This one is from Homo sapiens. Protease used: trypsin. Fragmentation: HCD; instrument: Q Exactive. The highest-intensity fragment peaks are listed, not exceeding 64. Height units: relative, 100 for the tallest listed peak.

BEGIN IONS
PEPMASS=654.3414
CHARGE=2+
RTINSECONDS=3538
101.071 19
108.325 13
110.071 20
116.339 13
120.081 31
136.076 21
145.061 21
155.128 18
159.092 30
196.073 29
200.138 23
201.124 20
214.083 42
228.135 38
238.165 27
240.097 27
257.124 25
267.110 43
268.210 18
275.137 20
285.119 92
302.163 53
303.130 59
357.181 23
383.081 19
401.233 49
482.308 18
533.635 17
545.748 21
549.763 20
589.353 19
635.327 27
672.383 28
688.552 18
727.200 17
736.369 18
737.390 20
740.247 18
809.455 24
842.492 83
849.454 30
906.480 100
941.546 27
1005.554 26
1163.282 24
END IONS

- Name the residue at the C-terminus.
  K, lysine.

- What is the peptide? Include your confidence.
  GSSAVGLTAYVM[+15.9949]K[+8.0142] (0.99)

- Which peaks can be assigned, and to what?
  136.076 immonium Y; 145.061 b2; 155.128 y1; 214.083 b3-H2O; 228.135 AVG internal; 238.165 y2-CH4SO; 275.137 a4; 285.119 b4-H2O; 302.163 y2; 303.130 b4; 401.233 y3; 635.327 y5; 672.383 y6-CH4SO; 736.369 y6; 842.492 y8-CH4SO; 849.454 y7; 906.480 y8; 1005.554 y9

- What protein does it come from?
  DNA replication licensing factor MCM4 (MCM4, P33991), residues 537 to 549.

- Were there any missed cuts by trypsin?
  None were missed.

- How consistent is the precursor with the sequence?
  Referenced to the computed m/z of 654.3414, the error is 0.0 ppm.

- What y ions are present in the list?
  y1, y2, y3, y5, y6, y7, y8 and y9.